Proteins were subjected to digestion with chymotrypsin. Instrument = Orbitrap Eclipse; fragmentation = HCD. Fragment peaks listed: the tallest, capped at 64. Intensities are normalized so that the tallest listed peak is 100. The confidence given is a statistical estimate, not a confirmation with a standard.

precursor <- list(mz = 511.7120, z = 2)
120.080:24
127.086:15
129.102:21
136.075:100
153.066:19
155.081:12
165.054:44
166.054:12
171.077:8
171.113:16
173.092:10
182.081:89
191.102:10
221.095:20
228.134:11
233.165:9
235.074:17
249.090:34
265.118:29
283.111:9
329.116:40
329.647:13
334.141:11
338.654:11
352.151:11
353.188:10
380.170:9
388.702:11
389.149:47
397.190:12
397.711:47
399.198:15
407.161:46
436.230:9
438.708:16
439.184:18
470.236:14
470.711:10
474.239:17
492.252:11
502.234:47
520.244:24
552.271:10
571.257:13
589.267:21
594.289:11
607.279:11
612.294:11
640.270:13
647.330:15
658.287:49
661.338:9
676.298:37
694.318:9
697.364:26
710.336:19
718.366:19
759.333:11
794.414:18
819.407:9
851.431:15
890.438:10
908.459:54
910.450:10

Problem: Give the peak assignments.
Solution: 182.081 = y1 +Y, 329.116 = y2 +M(+15.99), 249.090 = b2 +M(+15.99)T, 407.161 = b4 +GT, 520.244 = b5 +I, 607.279 = b6 +S, 694.318 = b7 +S, 265.118 = y2-CH4SO, 352.151 = y3-CH4SO, 439.184 = y4-CH4SO, 710.336 = y7-CH4SO, 389.149 = b4-H2O, 502.234 = b5-H2O, 589.267 = b6-H2O, 676.298 = b7-H2O, 221.095 = a2, 492.252 = a5, 136.075 = immonium Y

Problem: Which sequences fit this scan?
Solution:
#1 M(+15.99)TGTISSM(+15.99)Y [0.99]